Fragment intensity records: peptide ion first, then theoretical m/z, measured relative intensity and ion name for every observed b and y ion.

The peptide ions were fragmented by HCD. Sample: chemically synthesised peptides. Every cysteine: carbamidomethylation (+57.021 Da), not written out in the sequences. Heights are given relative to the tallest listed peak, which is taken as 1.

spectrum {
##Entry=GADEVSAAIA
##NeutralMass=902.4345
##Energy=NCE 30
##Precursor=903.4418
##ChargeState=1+
129.066:0.09 (b2), 203.139:0.18 (y2), 244.093:0.58 (b3), 373.135:0.79 (b4), 472.204:0.58 (b5)
559.236:0.22 (b6), 630.273:0.58 (b7), 701.310:1.00 (b8), 814.394:0.12 (b9)
}

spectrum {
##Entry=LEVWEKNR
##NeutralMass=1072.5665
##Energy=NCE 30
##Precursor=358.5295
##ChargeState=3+
175.119:0.16 (y1), 243.134:0.10 (b2), 289.162:0.22 (y2), 366.693:0.73 (y5(2+)), 416.227:0.30 (y6(2+))
417.257:0.57 (y3), 480.749:0.13 (y7(2+)), 528.282:0.05 (b4), 546.299:1.00 (y4), 732.379:0.92 (y5)
}

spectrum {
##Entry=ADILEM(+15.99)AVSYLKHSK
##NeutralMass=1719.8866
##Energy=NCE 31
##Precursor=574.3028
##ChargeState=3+
147.113:0.06 (y1), 187.071:0.26 (b2), 234.145:0.13 (y2), 300.155:0.35 (b3), 371.204:0.22 (y3)
388.227:0.02 (y6(2+)), 413.239:0.04 (b4), 431.743:0.05 (y7(2+)), 481.277:0.05 (y8(2+)), 499.299:0.10 (y4)
516.795:0.08 (y9(2+)), 542.282:0.02 (b5), 590.313:0.31 (y10(2+)), 612.383:0.09 (y5), 654.834:0.74 (y11(2+))
689.317:0.01 (b6), 711.376:1.00 (y12(2+)), 767.919:0.30 (y13(2+)), 775.446:0.09 (y6), 825.432:0.15 (y14(2+))
862.478:0.37 (y7), 961.547:0.14 (y8), 1032.584:0.13 (y9), 1179.619:0.04 (y10), 1308.662:0.02 (y11)
}

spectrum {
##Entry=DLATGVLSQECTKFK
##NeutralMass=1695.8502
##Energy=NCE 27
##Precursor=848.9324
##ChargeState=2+
147.113:0.15 (y1), 229.118:0.46 (b2), 294.181:0.23 (y2), 300.155:0.38 (b3), 401.203:0.23 (b4)
422.276:0.08 (y3), 458.225:0.23 (b5), 523.324:0.08 (y4), 557.293:0.46 (b6), 648.834:0.31 (y11(2+))
670.377:0.15 (b7), 683.354:0.15 (y5), 699.358:0.77 (y12(2+)), 734.877:0.77 (y13(2+)), 791.419:0.23 (y14(2+))
812.397:0.15 (y6), 940.456:0.23 (y7), 1027.488:0.92 (y8), 1140.572:1.00 (y9), 1239.640:0.15 (y10)
1296.662:0.54 (y11), 1397.709:0.23 (y12), 1468.746:0.08 (y13)
}

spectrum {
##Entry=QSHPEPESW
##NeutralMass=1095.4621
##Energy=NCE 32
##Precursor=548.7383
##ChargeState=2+
205.097:1.00 (y1), 290.130:0.02 (b5(2+)), 292.129:0.89 (y2), 338.656:0.04 (b6(2+)), 353.157:0.44 (b3)
403.177:0.04 (b7(2+)), 446.693:0.02 (b8(2+)), 450.210:0.02 (b4), 518.225:0.15 (y4), 579.252:0.37 (b5)
676.305:0.02 (b6), 744.320:0.02 (y6), 805.348:0.36 (b7), 892.380:0.27 (b8), 968.411:0.01 (y8)
}

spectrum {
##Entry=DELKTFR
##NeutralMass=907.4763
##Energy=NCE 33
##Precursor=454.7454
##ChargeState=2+
175.119:0.16 (y1), 245.077:0.55 (b2), 276.169:0.10 (y4(2+)), 322.187:0.14 (y2), 332.711:0.23 (y5(2+))
358.161:0.02 (b3), 397.232:0.06 (y6(2+)), 423.235:0.92 (y3), 551.330:1.00 (y4), 587.304:0.01 (b5)
664.414:0.59 (y5), 793.457:0.02 (y6)
}

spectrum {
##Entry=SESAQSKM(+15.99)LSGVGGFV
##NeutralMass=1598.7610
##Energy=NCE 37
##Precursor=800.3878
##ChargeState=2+
118.086:0.13 (y1), 217.082:1.00 (b2), 265.155:0.92 (y2), 304.114:0.41 (b3), 322.176:0.04 (y3)
375.151:0.14 (b4), 379.198:0.08 (y4), 433.190:0.03 (b8(2+)), 478.266:0.02 (y5), 489.732:0.02 (b9(2+))
503.210:0.13 (b5), 535.287:0.03 (y6), 561.758:0.07 (b11(2+)), 590.242:0.11 (b6), 622.320:0.04 (y7)
718.337:0.09 (b7), 735.404:0.02 (y8), 865.372:0.10 (b8), 978.456:0.09 (b9), 1010.534:0.02 (y10)
1065.488:0.04 (b10), 1097.566:0.03 (y11), 1122.510:0.11 (b11)
}

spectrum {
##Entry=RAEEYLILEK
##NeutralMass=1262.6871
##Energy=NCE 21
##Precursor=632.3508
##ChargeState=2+
147.113:0.83 (y1), 276.155:0.84 (y2), 357.188:0.12 (b3), 381.693:0.11 (b6(2+)), 389.239:0.81 (y3)
438.235:0.30 (b7(2+)), 486.231:0.15 (b4), 494.777:0.34 (b8(2+)), 502.324:0.13 (y4), 559.298:0.16 (b9(2+))
615.408:0.06 (y5), 649.294:0.11 (b5), 762.378:0.44 (b6), 778.471:0.10 (y6), 875.462:1.00 (b7)
907.513:0.06 (y7), 988.546:0.85 (b8), 1107.593:0.05 (y9), 1117.589:0.80 (b9)
}

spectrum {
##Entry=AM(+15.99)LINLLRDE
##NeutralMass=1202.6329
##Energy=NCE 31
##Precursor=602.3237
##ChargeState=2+
148.060:0.04 (y1), 219.080:0.84 (b2), 263.087:0.04 (y2), 332.164:0.72 (b3), 419.188:0.25 (y3)
445.248:0.08 (b4), 471.284:0.02 (b8(2+)), 493.287:0.02 (y8(2+)), 532.273:0.30 (y4), 559.291:0.03 (b5)
566.805:0.02 (y9(2+)), 645.357:0.21 (y5), 672.375:0.05 (b6), 759.400:1.00 (y6), 872.484:0.64 (y7)
941.560:0.02 (b8), 985.568:0.89 (y8)
}

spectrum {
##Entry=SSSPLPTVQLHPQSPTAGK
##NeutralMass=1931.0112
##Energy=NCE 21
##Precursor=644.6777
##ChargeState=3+
175.071:0.05 (b2), 262.103:0.04 (b3), 359.156:0.03 (b4), 472.240:0.08 (b5), 582.312:0.02 (y11(2+))
631.846:0.01 (y12(2+)), 682.370:0.02 (y13(2+)), 730.896:1.00 (y14(2+)), 785.415:0.02 (y8), 787.438:0.07 (y15(2+))
835.965:0.42 (y16(2+)), 879.481:0.10 (y17(2+))
}

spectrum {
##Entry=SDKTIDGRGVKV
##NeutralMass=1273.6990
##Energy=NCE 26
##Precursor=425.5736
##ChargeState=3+
118.086:0.16 (y1), 203.066:0.08 (b2), 246.181:0.04 (y2), 308.200:1.00 (y6(2+)), 331.161:0.07 (b3)
365.714:0.03 (y7(2+)), 422.256:0.11 (y8(2+)), 432.209:0.09 (b4), 465.736:0.01 (b9(2+)), 472.780:0.38 (y9(2+))
515.270:0.12 (b10(2+)), 536.827:0.27 (y10(2+)), 545.293:0.04 (b5), 579.317:0.25 (b11(2+)), 594.341:0.04 (y11(2+))
615.394:0.03 (y6), 660.320:0.35 (b6), 730.421:0.11 (y7), 843.505:0.02 (y8), 944.552:0.03 (y9)
1029.532:0.02 (b10)
}

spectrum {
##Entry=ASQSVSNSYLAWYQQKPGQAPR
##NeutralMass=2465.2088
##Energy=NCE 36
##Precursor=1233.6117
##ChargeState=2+
159.076:0.02 (b2), 175.119:0.05 (y1), 272.172:0.16 (y2), 287.135:0.07 (b3), 343.209:0.09 (y3)
374.167:0.12 (b4), 471.267:0.03 (y4), 473.235:0.03 (b5), 528.289:0.07 (y5), 560.267:0.02 (b6)
625.342:1.00 (y6), 679.852:0.01 (y11(2+)), 753.437:0.21 (y7), 761.342:0.04 (b8), 881.495:0.13 (y8)
1009.554:0.21 (y9), 1172.617:0.37 (y10), 1358.696:0.33 (y11), 1429.734:0.29 (y12), 1542.818:0.16 (y13)
1705.881:0.07 (y14), 1792.913:0.06 (y15), 1906.956:0.03 (y16), 1993.988:0.05 (y17)
}

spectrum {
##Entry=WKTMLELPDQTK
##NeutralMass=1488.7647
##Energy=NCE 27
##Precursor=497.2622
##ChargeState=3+
248.160:0.01 (y2), 294.653:0.43 (y5(2+)), 315.182:0.01 (b2), 351.195:0.05 (y6(2+)), 376.219:0.04 (y3)
395.202:0.05 (b6(2+)), 451.744:0.02 (b7(2+)), 491.246:0.08 (y4), 547.270:0.03 (b4), 588.299:1.00 (y5)
652.350:0.02 (y11(2+)), 660.354:0.05 (b5), 701.383:0.11 (y6), 789.396:0.30 (b6), 830.425:0.05 (y7)
902.480:0.05 (b7)
}

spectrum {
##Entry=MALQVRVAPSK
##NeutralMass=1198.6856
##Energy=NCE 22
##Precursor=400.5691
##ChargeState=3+
147.113:0.02 (y1), 203.085:0.09 (b2), 331.198:0.04 (y3), 378.740:0.02 (y7(2+)), 442.769:0.08 (y8(2+))
499.311:0.62 (y9(2+)), 534.830:1.00 (y10(2+))
}